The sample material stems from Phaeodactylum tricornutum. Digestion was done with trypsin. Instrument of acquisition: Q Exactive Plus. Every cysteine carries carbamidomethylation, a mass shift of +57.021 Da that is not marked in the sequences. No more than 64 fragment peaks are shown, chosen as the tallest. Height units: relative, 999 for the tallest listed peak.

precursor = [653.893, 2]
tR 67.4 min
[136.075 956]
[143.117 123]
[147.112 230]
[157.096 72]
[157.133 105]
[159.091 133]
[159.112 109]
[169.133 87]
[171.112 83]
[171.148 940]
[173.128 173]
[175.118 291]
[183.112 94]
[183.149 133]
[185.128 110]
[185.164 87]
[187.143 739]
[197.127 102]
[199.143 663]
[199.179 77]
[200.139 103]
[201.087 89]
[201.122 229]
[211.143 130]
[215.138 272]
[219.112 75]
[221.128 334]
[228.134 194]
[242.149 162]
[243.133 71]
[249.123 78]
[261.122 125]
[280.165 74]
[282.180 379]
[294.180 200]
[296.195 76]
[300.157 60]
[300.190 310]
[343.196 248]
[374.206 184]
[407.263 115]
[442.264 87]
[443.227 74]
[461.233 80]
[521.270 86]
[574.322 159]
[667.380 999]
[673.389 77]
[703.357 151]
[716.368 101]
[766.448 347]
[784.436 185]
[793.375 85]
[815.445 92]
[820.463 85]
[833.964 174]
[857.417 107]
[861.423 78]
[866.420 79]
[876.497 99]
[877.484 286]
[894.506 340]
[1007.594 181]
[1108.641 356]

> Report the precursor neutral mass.
The expression (m/z − 1.00728) × 2 evaluates to 1305.771 Da.

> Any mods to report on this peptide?
None.

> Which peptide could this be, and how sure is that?
VVTIQVPYLFK
Match probability: 0.99
Not ruled out: none close

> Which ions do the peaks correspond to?
136.075 (imm(Y)), 147.112 (y1), 169.133 (int. VP-CO), 171.148 (a2), 173.128 (int. VT-CO), 183.112 (int. VT-H2O), 187.143 (int. TI-CO), 197.127 (int. VP), 199.143 (b2), 200.139 (int. QV-CO), 201.122 (int. VT), 215.138 (int. TI), 228.134 (int. QV), 242.149 (int. IQ), 261.122 (int. PY), 282.180 (b3-H2O), 294.180 (y2), 300.190 (b3), 343.196 (int. TIQ), 374.206 (int. PYL), 407.263 (y3), 442.264 (int. VTIQ), 667.380 (y5), 766.448 (y6), 877.484 (y7-NH3), 894.506 (y7), 1007.594 (y8), 1108.641 (y9)